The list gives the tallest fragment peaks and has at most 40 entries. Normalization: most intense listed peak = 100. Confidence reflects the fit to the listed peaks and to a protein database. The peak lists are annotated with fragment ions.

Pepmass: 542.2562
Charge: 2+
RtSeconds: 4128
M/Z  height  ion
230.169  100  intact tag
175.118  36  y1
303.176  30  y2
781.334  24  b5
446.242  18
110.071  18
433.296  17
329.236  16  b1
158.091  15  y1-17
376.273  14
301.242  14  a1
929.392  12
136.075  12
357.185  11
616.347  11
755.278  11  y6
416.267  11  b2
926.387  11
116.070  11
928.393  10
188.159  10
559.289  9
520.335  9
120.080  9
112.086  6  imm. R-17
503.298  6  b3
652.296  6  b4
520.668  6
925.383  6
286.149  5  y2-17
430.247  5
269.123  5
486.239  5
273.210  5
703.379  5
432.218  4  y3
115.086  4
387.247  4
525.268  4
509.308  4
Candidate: (+229.16)-VSSC(+45.99)EQR
Assignment confidence: 0.99
Not ruled out: none found
Theoretical neutral mass: 1082.5052 Da | Precursor mass error: -6.7 ppm | Explained intensity: 55% | Cleavages seen: 6 of 6 | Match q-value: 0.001 | Precursor neutral mass: 1082.498 Da

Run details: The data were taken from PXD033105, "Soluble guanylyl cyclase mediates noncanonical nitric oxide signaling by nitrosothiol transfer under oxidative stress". Species listed for the study: Mus musculus and Rattus norvegicus. The protease used was trypsin. The instrument in this experiment was Q Exactive HF.